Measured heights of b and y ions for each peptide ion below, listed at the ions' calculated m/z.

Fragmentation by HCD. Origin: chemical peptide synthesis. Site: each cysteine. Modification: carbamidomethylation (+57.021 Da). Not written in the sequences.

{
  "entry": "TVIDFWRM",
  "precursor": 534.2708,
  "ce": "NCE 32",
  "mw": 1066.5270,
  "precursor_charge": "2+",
  "peak_list": [[150.058, 30, "y(1)"], [201.123, 370, "b(2)"], [306.159, 30, "y(2)"], [492.239, 70, "y(3)"], [639.307, 380, "y(4)"], [754.334, 490, "y(5)"], [867.418, 999, "y(6)"], [918.483, 20, "b(7)"], [966.487, 20, "y(7)"]]
}

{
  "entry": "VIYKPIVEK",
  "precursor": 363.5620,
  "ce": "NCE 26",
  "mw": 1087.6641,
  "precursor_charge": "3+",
  "peak_list": [[147.113, 80, "y(1)"], [213.160, 70, "b(2)"], [276.155, 80, "y(2)"], [293.184, 40, "y(5)++"], [357.231, 50, "y(6)++"], [357.731, 20, "b(6)++"], [375.224, 160, "y(3)"], [376.223, 30, "b(3)"], [438.763, 130, "y(7)++"], [488.308, 40, "y(4)"], [495.305, 120, "y(8)++"], [585.361, 999, "y(5)"], [601.371, 10, "b(5)"], [713.456, 190, "y(6)"], [714.455, 80, "b(6)"], [876.519, 100, "y(7)"]]
}

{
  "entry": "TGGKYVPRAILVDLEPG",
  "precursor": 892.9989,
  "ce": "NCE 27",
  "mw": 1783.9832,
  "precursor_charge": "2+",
  "peak_list": [[173.092, 639, "y(2)"], [302.135, 20, "y(3)"], [344.193, 40, "b(4)"], [507.256, 50, "b(5)"], [522.303, 20, "b(10)++"], [578.846, 60, "b(11)++"], [606.325, 90, "b(6)"], [628.380, 90, "b(12)++"], [685.893, 380, "b(13)++"], [742.435, 290, "b(14)++"], [806.956, 999, "b(15)++"], [855.482, 30, "y(8)"], [1043.600, 30, "b(10)"], [1156.684, 30, "b(11)"], [1179.673, 70, "y(11)"], [1255.752, 80, "b(12)"], [1278.742, 20, "y(12)"], [1370.779, 90, "b(13)"], [1441.805, 30, "y(13)"], [1483.863, 70, "b(14)"], [1612.906, 320, "b(15)"]]
}

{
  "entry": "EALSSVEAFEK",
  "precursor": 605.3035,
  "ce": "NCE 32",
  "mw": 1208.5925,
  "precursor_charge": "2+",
  "peak_list": [[147.113, 230, "y(1)"], [201.087, 849, "b(2)"], [276.155, 310, "y(2)"], [312.155, 10, "y(5)++"], [314.171, 110, "b(3)"], [361.690, 20, "y(6)++"], [401.203, 40, "b(4)"], [405.206, 30, "y(7)++"], [423.224, 410, "y(3)"], [448.722, 10, "y(8)++"], [494.261, 460, "y(4)"], [623.304, 509, "y(5)"], [716.346, 30, "b(7)"], [722.372, 390, "y(6)"], [809.404, 649, "y(7)"], [896.436, 999, "y(8)"], [1009.520, 290, "y(9)"], [1080.557, 30, "y(10)"]]
}

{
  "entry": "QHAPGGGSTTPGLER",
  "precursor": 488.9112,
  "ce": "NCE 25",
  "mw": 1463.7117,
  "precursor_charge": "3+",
  "peak_list": [[175.119, 20, "y(1)"], [266.125, 30, "b(2)"], [286.164, 480, "y(5)++"], [303.143, 20, "b(7)++"], [304.162, 10, "y(2)"], [336.687, 60, "y(6)++"], [337.162, 50, "b(3)"], [346.659, 20, "b(8)++"], [397.183, 20, "b(9)++"], [417.246, 20, "y(3)"], [447.707, 20, "b(10)++"], [474.267, 80, "y(4)"], [571.320, 999, "y(5)"], [605.279, 50, "b(7)"], [668.834, 20, "y(14)++"], [672.367, 120, "y(6)"], [692.311, 50, "b(8)"], [773.415, 50, "y(7)"], [793.359, 40, "b(9)"], [894.406, 40, "b(10)"]]
}

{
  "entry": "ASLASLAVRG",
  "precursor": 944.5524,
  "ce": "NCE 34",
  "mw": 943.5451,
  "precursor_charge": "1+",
  "peak_list": [[159.076, 60, "b(2)"], [232.140, 210, "y(2)"], [272.160, 999, "b(3)"], [331.209, 180, "y(3)"], [343.198, 719, "b(4)"], [402.246, 290, "y(4)"], [430.230, 430, "b(5)"], [515.330, 370, "y(5)"], [543.314, 390, "b(6)"], [602.362, 120, "y(6)"], [614.351, 340, "b(7)"], [713.419, 70, "b(8)"], [786.483, 90, "y(8)"], [869.520, 500, "b(9)"]]
}

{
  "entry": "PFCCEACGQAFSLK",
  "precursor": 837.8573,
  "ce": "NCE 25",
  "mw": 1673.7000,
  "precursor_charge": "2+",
  "peak_list": [[147.113, 250, "y(1)"], [245.128, 569, "b(2)"], [260.197, 230, "y(2)"], [347.229, 629, "y(3)"], [405.159, 699, "b(3)"], [494.297, 370, "y(4)"], [565.190, 190, "b(4)"], [565.334, 360, "y(5)"], [635.781, 40, "y(11)++"], [693.393, 80, "y(6)"], [694.232, 400, "b(5)"], [715.797, 999, "y(12)++"], [750.414, 609, "y(7)"], [765.269, 400, "b(6)"], [789.331, 410, "y(13)++"], [910.445, 759, "y(8)"], [925.300, 230, "b(7)"], [981.482, 809, "y(9)"], [982.322, 40, "b(8)"], [1181.417, 210, "b(10)"], [1270.555, 829, "y(11)"], [1328.486, 180, "b(11)"], [1415.518, 80, "b(12)"], [1430.586, 919, "y(12)"], [1528.602, 50, "b(13)"], [1577.655, 160, "y(13)"]]
}

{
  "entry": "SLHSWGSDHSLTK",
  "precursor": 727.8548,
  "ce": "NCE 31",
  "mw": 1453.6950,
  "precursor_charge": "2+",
  "peak_list": [[147.113, 90, "y(1)"], [201.123, 40, "b(2)"], [248.160, 230, "y(2)"], [338.182, 689, "b(3)"], [361.245, 100, "y(3)"], [425.214, 270, "b(4)"], [448.277, 120, "y(4)"], [504.220, 70, "b(9)++"], [547.736, 140, "b(10)++"], [559.267, 20, "y(10)++"], [585.336, 320, "y(5)"], [604.278, 60, "b(11)++"], [611.294, 60, "b(5)"], [627.797, 999, "y(11)++"], [654.802, 110, "b(12)++"], [668.315, 20, "b(6)"], [684.339, 30, "y(12)++"], [700.362, 50, "y(6)"], [755.347, 20, "b(7)"], [787.394, 60, "y(7)"], [844.416, 400, "y(8)"], [870.374, 120, "b(8)"], [1007.433, 80, "b(9)"], [1030.495, 440, "y(9)"], [1094.465, 50, "b(10)"], [1117.527, 679, "y(10)"], [1207.549, 60, "b(11)"], [1254.586, 60, "y(11)"], [1308.597, 20, "b(12)"]]
}

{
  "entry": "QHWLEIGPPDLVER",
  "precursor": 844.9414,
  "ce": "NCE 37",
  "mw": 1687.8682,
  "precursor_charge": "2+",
  "peak_list": [[175.119, 507, "y(1)"], [266.125, 555, "b(2)"], [304.162, 48, "y(2)"], [403.230, 48, "y(3)"], [452.204, 460, "b(3)"], [516.314, 872, "y(4)"], [631.341, 32, "y(5)"], [728.394, 48, "y(6)"], [825.446, 476, "y(7)"], [864.436, 32, "b(7)"], [882.468, 999, "y(8)"], [995.552, 666, "y(9)"], [1124.595, 587, "y(10)"], [1237.679, 650, "y(11)"], [1423.758, 745, "y(12)"]]
}

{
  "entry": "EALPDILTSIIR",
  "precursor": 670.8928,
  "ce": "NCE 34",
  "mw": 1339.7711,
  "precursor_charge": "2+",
  "peak_list": [[175.119, 90, "y(1)"], [201.087, 410, "b(2)"], [288.203, 60, "y(2)"], [314.171, 30, "b(3)"], [401.287, 30, "y(3)"], [488.319, 110, "y(4)"], [514.311, 320, "y(9)++"], [570.853, 30, "y(10)++"], [589.367, 250, "y(5)"], [702.451, 360, "y(6)"], [815.535, 320, "y(7)"], [930.562, 250, "y(8)"], [1027.615, 999, "y(9)"], [1140.699, 20, "y(10)"]]
}

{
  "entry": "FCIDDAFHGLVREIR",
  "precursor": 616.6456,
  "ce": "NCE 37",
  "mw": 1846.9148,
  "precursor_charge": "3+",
  "peak_list": [[175.119, 320, "y(1)"], [288.203, 679, "y(2)"], [308.106, 490, "b(2)"], [417.246, 50, "y(3)"], [421.764, 70, "y(7)++"], [490.293, 180, "y(8)++"], [563.828, 170, "y(9)++"], [599.346, 939, "y(10)++"], [656.860, 779, "y(11)++"], [714.373, 889, "y(12)++"], [770.915, 999, "y(13)++"], [842.521, 60, "y(7)"], [850.930, 290, "y(14)++"], [979.580, 40, "y(8)"]]
}

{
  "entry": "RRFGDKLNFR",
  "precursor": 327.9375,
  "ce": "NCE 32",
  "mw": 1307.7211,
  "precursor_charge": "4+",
  "peak_list": [[157.108, 80, "b(2)++"], [175.119, 400, "y(1)"], [259.153, 60, "b(4)++"], [291.840, 30, "b(7)+++"], [316.667, 999, "b(5)++"], [322.187, 450, "y(2)"], [339.208, 10, "y(5)++"], [380.714, 270, "b(6)++"], [436.230, 440, "y(3)"], [517.299, 20, "b(4)"], [549.314, 100, "y(4)"], [632.326, 40, "b(5)"]]
}

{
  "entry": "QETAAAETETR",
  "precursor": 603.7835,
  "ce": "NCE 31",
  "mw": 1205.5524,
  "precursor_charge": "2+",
  "peak_list": [[175.119, 120, "y(1)"], [258.108, 260, "b(2)"], [276.167, 210, "y(2)"], [359.156, 90, "b(3)"], [405.209, 80, "y(3)"], [501.230, 40, "b(5)"], [506.257, 300, "y(4)"], [635.299, 490, "y(5)"], [706.337, 989, "y(6)"], [777.374, 999, "y(7)"], [848.411, 470, "y(8)"], [949.458, 799, "y(9)"], [1078.501, 120, "y(10)"]]
}

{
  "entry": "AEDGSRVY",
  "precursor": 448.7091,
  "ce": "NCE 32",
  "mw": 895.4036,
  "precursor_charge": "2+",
  "peak_list": [[182.081, 70, "y(1)"], [201.087, 260, "b(2)"], [281.150, 10, "y(2)"], [316.114, 20, "b(3)"], [437.251, 30, "y(3)"], [524.283, 70, "y(4)"], [581.304, 659, "y(5)"], [616.269, 30, "b(6)"], [696.331, 999, "y(6)"], [825.374, 100, "y(7)"]]
}